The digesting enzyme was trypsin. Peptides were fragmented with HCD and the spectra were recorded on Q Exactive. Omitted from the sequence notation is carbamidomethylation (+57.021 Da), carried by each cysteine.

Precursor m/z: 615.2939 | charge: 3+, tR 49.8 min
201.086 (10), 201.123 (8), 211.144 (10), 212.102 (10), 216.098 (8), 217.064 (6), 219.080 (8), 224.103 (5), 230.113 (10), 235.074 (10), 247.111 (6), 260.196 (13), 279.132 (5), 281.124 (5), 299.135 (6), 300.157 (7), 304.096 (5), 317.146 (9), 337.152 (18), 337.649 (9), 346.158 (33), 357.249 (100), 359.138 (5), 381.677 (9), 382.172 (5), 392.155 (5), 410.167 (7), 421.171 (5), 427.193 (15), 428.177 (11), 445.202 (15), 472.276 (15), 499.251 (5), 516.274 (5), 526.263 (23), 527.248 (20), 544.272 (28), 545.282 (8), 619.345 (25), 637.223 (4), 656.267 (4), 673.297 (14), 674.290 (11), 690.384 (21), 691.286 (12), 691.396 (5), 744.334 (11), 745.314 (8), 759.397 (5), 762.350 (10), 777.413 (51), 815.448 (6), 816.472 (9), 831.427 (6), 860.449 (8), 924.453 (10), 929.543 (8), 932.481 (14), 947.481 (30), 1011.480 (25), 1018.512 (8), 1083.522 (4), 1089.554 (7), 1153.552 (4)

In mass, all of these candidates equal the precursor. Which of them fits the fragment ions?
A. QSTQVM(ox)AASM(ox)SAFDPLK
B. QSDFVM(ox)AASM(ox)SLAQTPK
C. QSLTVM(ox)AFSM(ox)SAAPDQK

Best fit: A
b and y ion matches: 14 for A, 1 for B and 1 for C.

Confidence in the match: very high, 99%
Peak annotations:
| m/z | ion |
|---|---|
| 260.196 | y2+ |
| 357.249 | y3+ |
| 472.276 | y4+ |
| 619.345 | y5+ |
| 690.384 | y6+ |
| 777.413 | y7+ |
| 924.453 | y8+ |
| 1011.480 | y9+ |
| 1153.552 | y11+ |
| 216.098 | b2+ |
| 317.146 | b3+ |
| 445.202 | b4+ |
| 544.272 | b5+ |
| 762.350 | b7+ |
| 759.397 | y7-H2O+ |
| 860.449 | y8-CH4SO+ |
| 947.481 | y9-CH4SO+ |
| 1089.554 | y11-CH4SO+ |
| 299.135 | b3-H2O+ |
| 427.193 | b4-H2O+ |
| 428.177 | b4-NH3+ |
| 526.263 | b5-H2O+ |
| 527.248 | b5-NH3+ |
| 673.297 | b6-H2O+ |
| 744.334 | b7-H2O+ |
| 745.314 | b7-NH3+ |
| 516.274 | a5+ |
| 211.144 | PL internal |
| 212.102 | TQ-H2O internal |
| 217.064 | SM(ox)-H2O internal |
| 219.080 | M(ox)A internal |
| 230.113 | TQ internal |
| 235.074 | SM(ox) internal |
| 247.111 | VM(ox) internal |
| 421.171 | SAFD internal |